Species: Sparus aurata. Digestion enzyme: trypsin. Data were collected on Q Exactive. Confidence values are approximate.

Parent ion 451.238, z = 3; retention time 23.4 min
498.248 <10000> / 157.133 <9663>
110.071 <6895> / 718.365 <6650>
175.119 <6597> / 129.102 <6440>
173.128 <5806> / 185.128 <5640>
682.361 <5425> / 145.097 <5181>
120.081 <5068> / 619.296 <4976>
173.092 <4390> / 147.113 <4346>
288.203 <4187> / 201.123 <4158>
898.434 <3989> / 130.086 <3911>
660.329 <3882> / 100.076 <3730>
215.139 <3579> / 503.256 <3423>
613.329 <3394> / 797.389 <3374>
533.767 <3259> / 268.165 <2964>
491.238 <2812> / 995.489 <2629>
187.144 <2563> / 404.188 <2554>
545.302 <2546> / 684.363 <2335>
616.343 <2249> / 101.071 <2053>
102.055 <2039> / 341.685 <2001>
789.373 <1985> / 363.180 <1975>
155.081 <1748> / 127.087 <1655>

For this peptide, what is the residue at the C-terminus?
Arginine, R.

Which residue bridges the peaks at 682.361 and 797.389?
With a residue mass of 115.027, aspartate (D) matches the gap of 115.028.

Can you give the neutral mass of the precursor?
In daltons, 1350.692, from (m/z − 1.00728) × 3.

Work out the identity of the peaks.
101.071 (Q immonium), 102.055 (E immonium), 110.071 (H immonium), 145.097 (a2), 155.081 (b2-H2O), 157.133 (int LA-CO), 173.092 (b2), 175.119 (y1), 185.128 (int LA), 187.144 (int TL-CO), 215.139 (int TL), 268.165 (b3-H2O), 288.203 (y2), 341.685 (y5²⁺), 498.248 (y8²⁺), 533.767 (y9²⁺), 545.302 (y4), 682.361 (y5), 797.389 (y6), 898.434 (y7), 995.489 (y8)

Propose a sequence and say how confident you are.
ATLAPTDHQEIR 99%

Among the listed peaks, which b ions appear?
b2.